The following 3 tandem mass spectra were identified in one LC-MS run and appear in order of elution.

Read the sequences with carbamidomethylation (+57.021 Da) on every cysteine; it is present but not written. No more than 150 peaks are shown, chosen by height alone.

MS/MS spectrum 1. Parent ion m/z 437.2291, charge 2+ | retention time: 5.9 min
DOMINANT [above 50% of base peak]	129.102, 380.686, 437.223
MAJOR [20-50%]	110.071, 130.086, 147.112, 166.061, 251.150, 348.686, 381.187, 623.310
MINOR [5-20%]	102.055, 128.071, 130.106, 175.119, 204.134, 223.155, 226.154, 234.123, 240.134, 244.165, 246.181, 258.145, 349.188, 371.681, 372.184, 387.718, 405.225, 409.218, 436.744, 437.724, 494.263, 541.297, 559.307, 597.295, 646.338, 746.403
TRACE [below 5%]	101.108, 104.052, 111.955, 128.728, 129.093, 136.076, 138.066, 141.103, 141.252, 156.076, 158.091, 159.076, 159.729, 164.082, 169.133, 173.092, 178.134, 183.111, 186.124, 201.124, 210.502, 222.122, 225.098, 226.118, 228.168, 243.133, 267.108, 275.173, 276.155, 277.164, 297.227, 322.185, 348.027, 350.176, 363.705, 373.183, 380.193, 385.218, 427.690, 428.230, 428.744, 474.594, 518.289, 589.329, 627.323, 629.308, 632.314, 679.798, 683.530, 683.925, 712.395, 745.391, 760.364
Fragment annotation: y1 +K (147.11) | y2 +V (246.18) | y4 +TM(ox) (494.26) | y5 +E (623.31) | y6 +H (760.36) | y6^2 (380.69) | b2 +IH (251.15) | b3 +E (380.19) | y1-H2O (129.10) | y1-NH3 (130.09) | y2-H2O (228.17) | y5-CH4SO (559.31) | y6-CH4SO^2 (348.69) | y6-H2O^2 (371.68) | a2 (223.16) | Imm-K (101.11) | Imm-E (102.06) | Imm-M (104.05) | Imm-H (110.07) | y1-H2O isotope (130.11) | y6-CH4SO^2 isotope (349.19) | y6-H2O^2 isotope (372.18) | y6^2 isotope (381.19)
Putative IDs:
#1 IHETM(ox)VK: 0.98
Bond coverage: 5 of 6
Neutral mass: 872.444 Da

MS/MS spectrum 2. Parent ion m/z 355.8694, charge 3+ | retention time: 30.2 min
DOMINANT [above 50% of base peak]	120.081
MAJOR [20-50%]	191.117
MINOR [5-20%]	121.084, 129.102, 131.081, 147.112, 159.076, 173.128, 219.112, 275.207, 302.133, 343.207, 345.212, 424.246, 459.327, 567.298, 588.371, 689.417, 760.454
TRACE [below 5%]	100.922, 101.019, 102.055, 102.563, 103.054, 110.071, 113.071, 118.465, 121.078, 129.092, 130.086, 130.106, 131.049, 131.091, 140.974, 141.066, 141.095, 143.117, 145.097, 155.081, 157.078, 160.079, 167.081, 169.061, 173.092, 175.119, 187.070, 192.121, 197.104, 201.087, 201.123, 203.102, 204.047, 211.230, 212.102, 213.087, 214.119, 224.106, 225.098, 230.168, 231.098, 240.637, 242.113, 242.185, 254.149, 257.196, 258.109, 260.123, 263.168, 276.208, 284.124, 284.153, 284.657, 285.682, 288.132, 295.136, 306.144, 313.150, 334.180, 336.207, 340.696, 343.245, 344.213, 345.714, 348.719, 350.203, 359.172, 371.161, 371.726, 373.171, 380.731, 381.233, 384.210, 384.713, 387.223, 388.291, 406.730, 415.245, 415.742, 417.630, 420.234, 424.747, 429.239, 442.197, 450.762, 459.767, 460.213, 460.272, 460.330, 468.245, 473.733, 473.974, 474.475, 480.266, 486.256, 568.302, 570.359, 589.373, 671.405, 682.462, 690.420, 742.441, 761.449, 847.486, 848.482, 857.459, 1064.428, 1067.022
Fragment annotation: y1 +K (147.11) | y2 +K (275.21) | y3 +L (388.29) | y4 +A (459.33) | y4^2 (230.17) | y5 +E (588.37) | y6 +T (689.42) | y6^2 (345.21) | y7 +A (760.45) | y7^2 (380.73) | y8 +S (847.49) | y8^2 (424.25) | y9^2 +A (459.77) | b2 +FA (219.11) | b3 +S (306.14) | y1-H2O (129.10) | y1-NH3 (130.09) | y2-H2O (257.20) | y5-H2O (570.36) | y5-H2O^2 (285.68) | y6-H2O (671.41) | y6-H2O^2 (336.21) | y7-H2O (742.44) | y7-H2O^2 (371.73) | y8-H2O^2 (415.25) | y9-H2O^2 (450.76) | b3-H2O (288.13) | b4-H2O (359.17) | b5-H2O (460.21) | a2 (191.12) | AS-CO internal (131.08) | AS-H2O internal (141.07) | AT-CO internal (145.10) | AT-H2O internal (155.08) | AS internal (159.08) | AT internal (173.09) | EA internal (201.09) | TE-CO internal (203.10) | TE-H2O internal (213.09) | TE internal (231.10) | SAT-H2O internal (242.11) | LK internal (242.19) | SAT internal (260.12) | ATE-H2O internal (284.12) | ATE internal (302.13) | ATEA internal (373.17) | Imm-E (102.06) | Imm-F (120.08) | Imm-F isotope (121.08) | y1-H2O isotope (130.11) | AS internal isotope (160.08) | a2 isotope (192.12) | y2 isotope (276.21) | y6^2 isotope (345.71) | y7^2 isotope (381.23) | y8^2 isotope (424.75) | y9^2 isotope (460.27) | y5 isotope (589.37) | y6 isotope (690.42) | y8 isotope (848.48)
Putative IDs:
#1 FASATEALKK: 0.99
Bond coverage: 9 of 9
Neutral mass: 1064.586 Da

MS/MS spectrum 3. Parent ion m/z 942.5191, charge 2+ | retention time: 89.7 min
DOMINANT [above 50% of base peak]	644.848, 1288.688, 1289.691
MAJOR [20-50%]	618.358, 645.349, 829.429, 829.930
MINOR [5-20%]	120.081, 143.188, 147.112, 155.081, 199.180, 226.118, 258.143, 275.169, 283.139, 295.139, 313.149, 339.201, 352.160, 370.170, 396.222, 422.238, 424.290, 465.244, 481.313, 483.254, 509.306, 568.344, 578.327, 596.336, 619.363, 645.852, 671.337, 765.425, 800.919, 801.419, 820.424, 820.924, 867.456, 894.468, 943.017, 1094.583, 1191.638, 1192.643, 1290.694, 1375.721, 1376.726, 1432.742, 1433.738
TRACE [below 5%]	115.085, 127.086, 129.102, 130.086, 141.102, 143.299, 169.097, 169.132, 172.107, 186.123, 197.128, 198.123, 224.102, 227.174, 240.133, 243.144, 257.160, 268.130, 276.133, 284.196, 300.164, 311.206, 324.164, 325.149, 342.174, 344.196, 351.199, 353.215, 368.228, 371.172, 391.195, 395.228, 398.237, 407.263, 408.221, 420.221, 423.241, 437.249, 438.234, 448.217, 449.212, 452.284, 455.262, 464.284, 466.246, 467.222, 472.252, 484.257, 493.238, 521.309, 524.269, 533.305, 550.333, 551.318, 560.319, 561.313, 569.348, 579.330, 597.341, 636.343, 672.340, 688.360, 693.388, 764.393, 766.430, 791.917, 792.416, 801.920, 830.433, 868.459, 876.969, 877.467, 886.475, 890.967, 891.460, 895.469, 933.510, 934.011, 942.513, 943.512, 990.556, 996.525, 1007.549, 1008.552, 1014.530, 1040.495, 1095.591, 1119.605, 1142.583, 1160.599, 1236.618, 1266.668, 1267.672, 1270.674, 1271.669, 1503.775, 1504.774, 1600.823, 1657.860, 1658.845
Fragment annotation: y1 +K (147.11) | y2 +Q (275.17) | y3 +F (422.24) | y4 +V (521.31) | y5 +P (618.36) | y6 +F (765.43) | y7 +E (894.47) | y8 +I (1007.55) | y9 +S (1094.58) | y10 +P (1191.64) | y11 +P (1288.69) | y11^2 (644.85) | y12 +S (1375.72) | y12^2 (688.36) | y13 +G (1432.74) | y14 +A (1503.78) | y15 +P (1600.82) | y15^2 (800.92) | y16 +G (1657.86) | y16^2 (829.43) | b2 +LI (227.17) | b3 +G (284.20) | b5 +PA (452.28) | b6 +G (509.31) | b7 +S (596.34) | b8 +P (693.39) | b10 +PS (877.47) | b11 +I (990.56) | b12 +E (1119.61) | b13 +F (1266.67) | y1-H2O (129.10) | y1-NH3 (130.09) | y2-H2O (257.16) | y2-NH3 (258.14) | y11-H2O (1270.67) | y11-NH3 (1271.67) | y15-H2O^2 (791.92) | y16-H2O^2 (820.42) | y17-H2O^2 (876.97) | b7-H2O (578.33) | a2 (199.18) | a5 (424.29) | a6 (481.31) | a7 (568.34) | precursor-H2O^2 (933.51) | precursor^2 (942.51) | GP-CO internal (127.09) | PA-CO internal (141.10) | GP internal (155.08) | PA internal (169.10) | PV-CO internal (169.13) | PV internal (197.13) | GPA internal (226.12) | FQ internal (276.13) | GPAG internal (283.14) | PAGS internal (313.15) | IGPA internal (339.20) | FPV internal (344.20) | PPSI internal (395.23) | PVFQ internal (472.25) | PPSIE internal (524.27) | PPSIEF internal (671.34) | Imm-F (120.08) | y3 isotope (423.24) | a7 isotope (569.35) | b7-H2O isotope (579.33) | b7 isotope (597.34) | y5 isotope (619.36) | y11^2 isotope (645.35) | y11^2 2nd isotope (645.85) | PPSIEF internal isotope (672.34) | y6 isotope (766.43) | y15-H2O^2 isotope (792.42) | y15^2 isotope (801.42) | y15^2 2nd isotope (801.92) | y16-H2O^2 isotope (820.92) | y16^2 isotope (829.93) | y16^2 2nd isotope (830.43) | y7 isotope (895.47) | precursor-H2O^2 isotope (934.01) | precursor^2 isotope (943.02) | precursor^2 2nd isotope (943.51) | y8 isotope (1008.55) | y9 isotope (1095.59) | y10 isotope (1192.64) | b13 isotope (1267.67) | y11 isotope (1289.69) | y11 2nd isotope (1290.69) | y12 isotope (1376.73) | y13 isotope (1433.74) | y14 isotope (1504.77)
Putative IDs:
#1 LIGPAGSPPSIEFPVFQK: 0.99
Bond coverage: 16 of 17
Species: Marchantia polymorpha
Neutral mass: 1883.024 Da

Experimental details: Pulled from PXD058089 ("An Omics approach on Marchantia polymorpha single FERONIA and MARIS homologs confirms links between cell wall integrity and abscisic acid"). The sample comes from Marchantia polymorpha. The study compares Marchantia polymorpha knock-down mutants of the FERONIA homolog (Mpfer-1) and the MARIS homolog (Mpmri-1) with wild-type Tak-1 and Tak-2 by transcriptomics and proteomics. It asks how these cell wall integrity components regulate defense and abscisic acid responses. Sample conditions: run type: fraction series; material: thallus with rhizoids; pooled conditions: Tak-1, Tak-2, Mpfer-1, Mpmri-1; extract: strong cation exchange fractionation; fraction: SCX fraction 8. Proteins were digested with trypsin. Acquisition details: instrument Q Exactive Plus, fragmentation HCD.